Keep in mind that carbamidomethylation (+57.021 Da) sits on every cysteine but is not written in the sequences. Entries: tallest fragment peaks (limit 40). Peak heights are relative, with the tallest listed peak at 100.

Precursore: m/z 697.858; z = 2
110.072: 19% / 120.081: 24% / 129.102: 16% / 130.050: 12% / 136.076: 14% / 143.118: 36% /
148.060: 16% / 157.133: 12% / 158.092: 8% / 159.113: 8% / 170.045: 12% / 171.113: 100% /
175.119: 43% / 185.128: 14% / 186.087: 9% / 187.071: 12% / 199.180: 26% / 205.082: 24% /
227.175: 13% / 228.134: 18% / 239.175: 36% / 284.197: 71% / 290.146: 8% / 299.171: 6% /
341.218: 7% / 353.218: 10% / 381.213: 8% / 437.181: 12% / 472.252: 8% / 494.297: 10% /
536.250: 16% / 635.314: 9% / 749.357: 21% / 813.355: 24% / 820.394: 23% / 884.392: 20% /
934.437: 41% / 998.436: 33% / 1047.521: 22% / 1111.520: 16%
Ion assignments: b2 (171.113), b3 (284.197), y1 (175.119), y8-CH4SO (934.437), a2 (143.118), y8 (998.436), int. IL-CO (199.180), y6 (813.355), y7-CH4SO (820.394), y9-CH4SO (1047.521), y6-CH4SO (749.357), y7 (884.392), int. LN (228.134), y9 (1111.520), y4 (536.250), immonium Y (136.076), int. AI (185.128), int. IL (227.175), y3 (437.181), int. AI-CO (157.133), b5-NH3 (494.297), y5-CH4SO (635.314), int. NA (186.087), y4-CH4SO (472.252), y1-NH3 (158.092), y2 (290.146), int. ILN (341.218), int. LNA (299.171)
Hits: {"VAILNANYVM(ox)DR": 0.99}
Modified residues: oxidation on M10
Molecular formula: C60H99N17O19S
Calculated mass: 1393.7024 Da
Share of listed intensity explained: 77%
Backbone bonds with an ion: 9 of 11
Organism: Aliivibrio salmonicida

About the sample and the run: This one is from Aliivibrio salmonicida LFI1238. Conditions of this sample: strain: LFI1238; medium: minimal medium with 1% beta-chitin as sole carbon source; time: mid-exponential phase. The digestion used trypsin. The measurements used Q Exactive as the mass spectrometer and HCD for fragmentation.